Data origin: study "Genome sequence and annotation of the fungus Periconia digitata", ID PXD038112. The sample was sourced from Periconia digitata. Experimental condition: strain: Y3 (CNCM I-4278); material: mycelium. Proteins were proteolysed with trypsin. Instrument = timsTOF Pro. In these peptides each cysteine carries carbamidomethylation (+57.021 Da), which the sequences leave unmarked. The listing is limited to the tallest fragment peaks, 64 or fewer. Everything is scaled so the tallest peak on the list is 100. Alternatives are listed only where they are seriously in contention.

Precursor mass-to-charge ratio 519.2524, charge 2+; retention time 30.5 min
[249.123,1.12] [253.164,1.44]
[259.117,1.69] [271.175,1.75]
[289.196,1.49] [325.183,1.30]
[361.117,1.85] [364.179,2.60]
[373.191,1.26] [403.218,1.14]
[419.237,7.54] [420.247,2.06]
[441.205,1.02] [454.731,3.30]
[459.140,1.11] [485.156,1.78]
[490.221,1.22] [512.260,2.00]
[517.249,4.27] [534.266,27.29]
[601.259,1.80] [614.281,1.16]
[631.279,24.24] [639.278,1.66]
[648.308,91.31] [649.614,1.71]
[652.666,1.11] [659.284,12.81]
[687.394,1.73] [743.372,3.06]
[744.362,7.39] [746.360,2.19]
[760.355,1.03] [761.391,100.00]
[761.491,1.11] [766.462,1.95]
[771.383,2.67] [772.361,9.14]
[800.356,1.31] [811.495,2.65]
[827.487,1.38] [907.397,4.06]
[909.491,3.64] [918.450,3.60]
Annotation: 761.391 y6, 648.308 y5, 534.266 y4, 631.279 y5-17, 419.237 y3, 744.362 y6-17, 454.731 y7^2, 361.117 int NDM, 601.259 b5-18, 271.175 y2-17, 249.123 a2
Proposed peptide: EFINDMLR, 0.99
PTMs: none
Calculated mass: 1036.5012 Da
Mass error: -10.5 ppm
Bond coverage: 5 of 7
Protein: Cwf15/Cwc15 cell cycle control protein (PDIGIT_LOCUS10433, A0A9W4UME5)
Protein's organism: Periconia digitata
Observed mass: 1036.490 Da
Stretches of unproven order: M6-R8